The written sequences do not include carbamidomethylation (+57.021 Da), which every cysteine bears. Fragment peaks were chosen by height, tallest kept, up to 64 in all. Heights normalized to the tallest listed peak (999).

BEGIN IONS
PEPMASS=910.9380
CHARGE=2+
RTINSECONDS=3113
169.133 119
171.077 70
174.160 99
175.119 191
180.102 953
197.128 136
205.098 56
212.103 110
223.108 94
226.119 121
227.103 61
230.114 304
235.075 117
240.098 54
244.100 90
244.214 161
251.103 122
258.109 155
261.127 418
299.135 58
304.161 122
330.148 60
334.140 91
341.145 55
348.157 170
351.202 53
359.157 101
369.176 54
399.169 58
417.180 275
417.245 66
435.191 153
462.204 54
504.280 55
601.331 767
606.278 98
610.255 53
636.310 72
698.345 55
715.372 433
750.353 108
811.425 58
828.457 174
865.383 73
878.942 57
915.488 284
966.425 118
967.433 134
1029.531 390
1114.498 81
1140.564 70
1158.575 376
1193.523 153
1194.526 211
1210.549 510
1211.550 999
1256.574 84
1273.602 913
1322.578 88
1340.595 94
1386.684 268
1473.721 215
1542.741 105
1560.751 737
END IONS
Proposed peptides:
  IM[+15.9949]SSIDENSINPSIER | 99%
Formula: C74H125N21O30S | Theoretical neutral mass: 1819.8622 Da | Precursor mass error: -0.4 ppm | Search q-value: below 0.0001 | Neutral mass: 1819.861 Da | Order not shown by the fragments: I1-M2
Peaks accounted for: 175.119 y1 | 197.128 b2-CH4SO | 212.103 internal NP | 235.075 internal M[+15.9949]S | 261.127 b2 | 299.135 internal NPS | 304.161 y2 | 330.148 b3-H2O | 348.157 b3 | 417.180 b4-H2O | 417.245 y3 | 435.191 b4 | 504.280 y4 | 601.331 y5 | 698.345 y6-NH3 | 715.372 y6 | 811.425 y7-NH3 | 828.457 y7 | 878.942 precursor-CH4SO²⁺ | 915.488 y8 | 1029.531 y9 | 1140.564 y10-H2O | 1158.575 y10 | 1256.574 y11-NH3 | 1273.602 y11 | 1386.684 y12 | 1473.721 y13 | 1542.741 y14-H2O | 1560.751 y14
Likely also present: YSTQEPFTDNNGNGFK (2+, m/z 909.90): 251.103 b2 | 351.202 y3 | 636.310 y6 | 750.353 y7 | 865.383 y8 | 966.425 y9 | 1210.549 y11

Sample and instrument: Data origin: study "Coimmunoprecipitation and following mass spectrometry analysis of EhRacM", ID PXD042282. Species: Entamoeba histolytica HM-1:IMSS. Experimental condition: strain: HM-1:IMSS; material: trophozoites; genotype: HA-EhRacM overexpression; treatment: DSP crosslinking; medium: BIS medium; extract: anti-HA co-immunoprecipitation eluate. Enzymatic digestion was performed using trypsin. Analysis was carried out on Orbitrap Fusion Lumos.